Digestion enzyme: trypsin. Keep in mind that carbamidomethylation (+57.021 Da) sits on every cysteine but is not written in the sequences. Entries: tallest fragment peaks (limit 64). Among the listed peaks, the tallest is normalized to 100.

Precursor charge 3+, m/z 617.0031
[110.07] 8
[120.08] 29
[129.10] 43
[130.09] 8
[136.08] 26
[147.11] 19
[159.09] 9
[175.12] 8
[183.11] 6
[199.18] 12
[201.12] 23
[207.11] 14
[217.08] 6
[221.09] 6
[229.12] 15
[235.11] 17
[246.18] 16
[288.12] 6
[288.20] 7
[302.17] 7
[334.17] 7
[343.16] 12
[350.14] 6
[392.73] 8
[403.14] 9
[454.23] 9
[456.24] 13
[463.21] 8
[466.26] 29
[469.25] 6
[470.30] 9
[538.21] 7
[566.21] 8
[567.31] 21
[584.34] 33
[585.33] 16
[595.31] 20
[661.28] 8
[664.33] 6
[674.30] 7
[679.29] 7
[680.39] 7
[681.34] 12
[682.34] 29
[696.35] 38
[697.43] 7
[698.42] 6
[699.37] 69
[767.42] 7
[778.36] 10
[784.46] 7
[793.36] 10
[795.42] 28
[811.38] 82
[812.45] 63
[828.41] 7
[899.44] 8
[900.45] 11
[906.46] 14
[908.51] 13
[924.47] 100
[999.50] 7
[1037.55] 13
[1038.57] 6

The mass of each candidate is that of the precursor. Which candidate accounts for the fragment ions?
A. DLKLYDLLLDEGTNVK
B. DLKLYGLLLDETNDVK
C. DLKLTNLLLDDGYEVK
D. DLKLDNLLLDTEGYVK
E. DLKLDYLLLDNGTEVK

Choose D, DLKLDNLLLDTEGYVK. Matched b and y fragment ions: 4 for A, 4 for B, 5 for C, 12 for D and 5 for E.

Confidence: almost certain
Peaks accounted for: 129.10 is y(1)-H2O, 130.09 is y(1)-NH3, 136.08 is imm Y, 147.11 is y(1), 201.12 is a(2), 217.08 is internal-DT, 221.09 is internal-GY, 229.12 is b(2), 246.18 is y(2), 288.12 is internal-TEG, 343.16 is internal-LDN, 350.14 is internal-EGY, 403.14 is internal-DTEG, 456.24 is internal-LDNL, 466.26 is y(4), 470.30 is b(4), 567.31 is b(5)-H2O, 595.31 is y(5), 682.34 is b(6)-NH3, 696.35 is y(6), 699.37 is b(6), 784.46 is a(7), 793.36 is y(7)-H2O, 795.42 is b(7)-NH3, 811.38 is y(7), 812.45 is b(7), 906.46 is y(8)-H2O, 908.51 is b(8)-NH3, 924.47 is y(8), 1037.55 is y(9)